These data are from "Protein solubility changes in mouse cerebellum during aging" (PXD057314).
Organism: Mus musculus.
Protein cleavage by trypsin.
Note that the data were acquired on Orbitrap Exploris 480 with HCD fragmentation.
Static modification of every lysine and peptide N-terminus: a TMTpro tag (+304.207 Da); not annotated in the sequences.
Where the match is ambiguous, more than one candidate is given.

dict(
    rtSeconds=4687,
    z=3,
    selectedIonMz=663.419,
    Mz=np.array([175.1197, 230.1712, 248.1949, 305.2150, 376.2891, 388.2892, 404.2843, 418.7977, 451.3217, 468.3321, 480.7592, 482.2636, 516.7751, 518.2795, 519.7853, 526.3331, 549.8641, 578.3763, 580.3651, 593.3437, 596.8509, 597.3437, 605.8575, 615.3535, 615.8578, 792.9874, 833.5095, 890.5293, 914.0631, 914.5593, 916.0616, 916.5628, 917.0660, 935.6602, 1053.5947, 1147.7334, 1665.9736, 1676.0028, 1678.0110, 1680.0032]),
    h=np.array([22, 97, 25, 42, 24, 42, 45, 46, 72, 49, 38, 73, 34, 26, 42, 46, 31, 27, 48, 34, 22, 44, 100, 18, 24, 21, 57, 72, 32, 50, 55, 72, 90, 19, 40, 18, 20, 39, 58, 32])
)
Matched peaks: 451.3217: y1+ +K, 580.3651: y2+ +E, 833.5095: y5+ +PGV, 890.5293: y6+ +G, 1053.5947: y7+ +Y, 792.9874: y9++ +KV, 404.2843: b1+ +V, 418.7977: b2++ +K, 935.6602: b3+ +V, 468.3321: b3++, 549.8641: b4++ +Y, 578.3763: b5++ +G, 376.2891: a1+, 305.2150: whole tag
Shortlist:
1. VKVYGPGVEK (firm)
Chemical formula: C74[13C]21H157N15[15N]6O23; Protein's organism: Mus musculus; Observed mass: 1987.235 Da